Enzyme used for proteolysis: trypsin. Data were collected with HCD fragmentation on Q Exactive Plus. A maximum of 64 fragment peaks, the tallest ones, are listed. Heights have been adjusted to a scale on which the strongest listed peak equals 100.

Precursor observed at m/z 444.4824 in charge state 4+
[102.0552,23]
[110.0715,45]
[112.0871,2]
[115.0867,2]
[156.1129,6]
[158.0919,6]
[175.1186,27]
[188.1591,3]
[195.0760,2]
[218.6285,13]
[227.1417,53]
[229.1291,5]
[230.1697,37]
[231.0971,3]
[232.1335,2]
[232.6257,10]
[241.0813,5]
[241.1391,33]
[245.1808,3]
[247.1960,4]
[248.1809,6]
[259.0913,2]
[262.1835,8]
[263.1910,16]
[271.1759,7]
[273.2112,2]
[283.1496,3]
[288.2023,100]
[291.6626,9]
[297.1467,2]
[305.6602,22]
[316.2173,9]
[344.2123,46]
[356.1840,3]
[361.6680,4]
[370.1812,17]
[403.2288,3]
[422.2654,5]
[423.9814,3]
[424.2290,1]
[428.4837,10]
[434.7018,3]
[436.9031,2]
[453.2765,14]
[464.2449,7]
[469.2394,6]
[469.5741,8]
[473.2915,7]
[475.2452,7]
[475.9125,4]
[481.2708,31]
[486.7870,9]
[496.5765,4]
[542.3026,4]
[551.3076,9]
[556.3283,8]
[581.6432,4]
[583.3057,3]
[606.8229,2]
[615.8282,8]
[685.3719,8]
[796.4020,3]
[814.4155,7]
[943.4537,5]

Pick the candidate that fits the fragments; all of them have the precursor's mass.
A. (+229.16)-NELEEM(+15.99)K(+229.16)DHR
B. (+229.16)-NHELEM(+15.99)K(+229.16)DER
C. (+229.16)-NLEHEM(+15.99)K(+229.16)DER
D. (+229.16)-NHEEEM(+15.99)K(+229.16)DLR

D fits best.

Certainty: 99%
Peak assignments: 175.1186 y1, 288.2023 y2, 403.2288 y3, 583.3057 y7^2, 344.2123 b1, 481.2708 b2, 241.1391 b2^2, 305.6602 b3^2, 370.1812 b4^2, 434.7018 b5^2, 496.5765 b8^3, 158.0919 y1-NH3, 271.1759 y2-NH3, 551.3076 y7-CH4SO^2, 464.2449 b2-NH3, 232.1335 b2-H2O^2, 232.6257 b2-NH3^2, 297.1467 b3-NH3^2, 361.6680 b4-NH3^2, 316.2173 a1, 453.2765 a2, 428.4837 p-CH4SO^4, 231.0971 int(EE-CO), 241.0813 int(EE-H2O), 259.0913 int(EE), 473.2915 int(K(+229.16)D), 102.0552 imm. E, 110.0715 imm. H, 112.0871 imm. R-NH3, 230.1697 whole tag